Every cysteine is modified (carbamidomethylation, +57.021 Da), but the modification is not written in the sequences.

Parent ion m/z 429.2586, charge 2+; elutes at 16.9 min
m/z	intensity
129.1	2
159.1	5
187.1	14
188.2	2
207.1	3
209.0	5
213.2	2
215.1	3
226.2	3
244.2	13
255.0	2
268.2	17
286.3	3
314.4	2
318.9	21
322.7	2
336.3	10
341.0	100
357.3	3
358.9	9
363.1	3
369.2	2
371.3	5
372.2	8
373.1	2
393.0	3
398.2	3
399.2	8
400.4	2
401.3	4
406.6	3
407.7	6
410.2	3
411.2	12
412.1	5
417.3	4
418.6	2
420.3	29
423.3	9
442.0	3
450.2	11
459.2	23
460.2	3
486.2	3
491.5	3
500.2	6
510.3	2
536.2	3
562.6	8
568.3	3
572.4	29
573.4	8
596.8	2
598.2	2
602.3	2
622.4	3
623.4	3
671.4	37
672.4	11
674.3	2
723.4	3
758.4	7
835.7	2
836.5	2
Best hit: VSVLSQPK [65%] / VVSLSQPK [10%]
Measured neutral mass: 856.503 Da
Peaks accounted for, taking the likeliest candidate: y2 at 244.2; y3 at 372.2; y4 at 459.2; y5 at 572.4; y6 at 671.4; y6²⁺ at 336.3; y7 at 758.4; b2 at 187.1; b4 at 399.2; y1-H2O at 129.1; y2-H2O at 226.2; b3-H2O at 268.2; a2 at 159.1; parent-H2O²⁺ at 420.3; y3 isotope at 373.1; b4 isotope at 400.4; y4 isotope at 460.2; y5 isotope at 573.4; y6 isotope at 672.4

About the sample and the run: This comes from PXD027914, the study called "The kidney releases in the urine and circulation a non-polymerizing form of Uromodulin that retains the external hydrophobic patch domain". The sample originates from Homo sapiens. Experimental condition: method: Orbitrap Fusion Lumos, trypsin digest, CID. The sample was digested using trypsin. Fragmented using CID. Fragment tolerance: 0.5 m/z.